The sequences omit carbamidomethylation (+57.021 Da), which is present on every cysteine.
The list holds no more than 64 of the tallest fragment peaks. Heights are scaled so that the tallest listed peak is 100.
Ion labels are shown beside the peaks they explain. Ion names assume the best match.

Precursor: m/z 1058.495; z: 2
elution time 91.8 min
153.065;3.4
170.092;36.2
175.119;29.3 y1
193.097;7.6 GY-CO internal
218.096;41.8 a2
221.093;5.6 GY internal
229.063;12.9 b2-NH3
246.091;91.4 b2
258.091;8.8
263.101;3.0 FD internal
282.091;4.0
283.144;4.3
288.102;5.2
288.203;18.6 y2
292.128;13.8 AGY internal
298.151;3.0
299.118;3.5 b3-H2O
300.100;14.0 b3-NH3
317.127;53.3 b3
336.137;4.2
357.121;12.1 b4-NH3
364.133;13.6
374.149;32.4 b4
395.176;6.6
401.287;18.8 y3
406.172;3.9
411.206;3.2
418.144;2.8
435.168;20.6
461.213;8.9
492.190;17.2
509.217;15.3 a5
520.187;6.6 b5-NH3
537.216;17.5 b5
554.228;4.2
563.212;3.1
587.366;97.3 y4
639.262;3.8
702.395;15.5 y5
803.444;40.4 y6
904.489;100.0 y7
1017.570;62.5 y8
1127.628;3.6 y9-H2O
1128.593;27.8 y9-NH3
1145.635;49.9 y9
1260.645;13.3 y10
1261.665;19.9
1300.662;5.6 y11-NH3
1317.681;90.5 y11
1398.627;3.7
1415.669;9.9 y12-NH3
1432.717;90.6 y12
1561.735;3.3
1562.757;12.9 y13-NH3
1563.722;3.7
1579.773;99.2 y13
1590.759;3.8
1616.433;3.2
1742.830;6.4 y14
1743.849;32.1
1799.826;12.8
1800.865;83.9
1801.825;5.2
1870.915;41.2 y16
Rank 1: NMAGYFDGDQLTTDWLLR
Chance of being right: 99%
Also possible: n/a
Molecular formula: C94H138N24O30S
Matched intensity: 78%
Observed mass: 2114.975 Da
Order not shown by the fragments: N1-M2

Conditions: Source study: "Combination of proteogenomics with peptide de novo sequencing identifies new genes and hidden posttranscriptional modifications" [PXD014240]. The sample material stems from Sordaria macrospora. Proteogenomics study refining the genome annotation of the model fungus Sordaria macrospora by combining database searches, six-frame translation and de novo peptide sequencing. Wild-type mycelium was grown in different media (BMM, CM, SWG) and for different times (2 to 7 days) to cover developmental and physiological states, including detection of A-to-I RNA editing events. Sample details: strain: R19027 (wild type); genotype: wild type; genome: PRJNA391581; material: mycelium; time: 7 days; medium: BMM liquid medium; method: trypsin digestion, pH 8. The protease used was trypsin.